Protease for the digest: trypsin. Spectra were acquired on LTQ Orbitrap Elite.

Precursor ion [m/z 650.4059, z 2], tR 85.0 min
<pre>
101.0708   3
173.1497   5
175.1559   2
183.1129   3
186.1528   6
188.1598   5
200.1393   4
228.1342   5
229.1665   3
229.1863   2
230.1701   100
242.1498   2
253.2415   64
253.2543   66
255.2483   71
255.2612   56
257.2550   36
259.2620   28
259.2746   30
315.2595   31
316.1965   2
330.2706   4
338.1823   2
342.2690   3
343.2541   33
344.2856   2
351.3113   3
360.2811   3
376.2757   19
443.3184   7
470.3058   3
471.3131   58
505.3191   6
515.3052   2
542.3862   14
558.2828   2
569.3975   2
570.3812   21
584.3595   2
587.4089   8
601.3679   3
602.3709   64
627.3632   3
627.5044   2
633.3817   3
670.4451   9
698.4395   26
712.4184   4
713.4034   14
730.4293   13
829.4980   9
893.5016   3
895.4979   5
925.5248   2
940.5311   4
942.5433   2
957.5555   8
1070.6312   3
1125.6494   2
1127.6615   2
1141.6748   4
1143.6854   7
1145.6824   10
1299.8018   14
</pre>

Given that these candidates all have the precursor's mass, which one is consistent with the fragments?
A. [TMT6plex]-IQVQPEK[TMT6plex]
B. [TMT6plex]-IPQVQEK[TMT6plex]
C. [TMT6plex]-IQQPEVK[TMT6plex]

Candidate A.

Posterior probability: 98%
Peak annotations: y1 +K[TMT6plex] at 376.2757; y2 +E at 505.3191; y3 +P at 602.3709; y4 +Q at 730.4293; y5 +V at 829.4980; y6 +Q at 957.5555; b1 +[TMT6plex]-I at 343.2541; b2 +Q at 471.3131; b3 +V at 570.3812; b4 +Q at 698.4395; y3-H2O at 584.3595; y4-H2O at 712.4184; y4-NH3 at 713.4034; y6-NH3 at 940.5311; a1 at 315.2595; a2 at 443.3184; a3 at 542.3862; a4 at 670.4451; parent at 1299.8018; imm(Q) at 101.0708; intact tag at 230.1701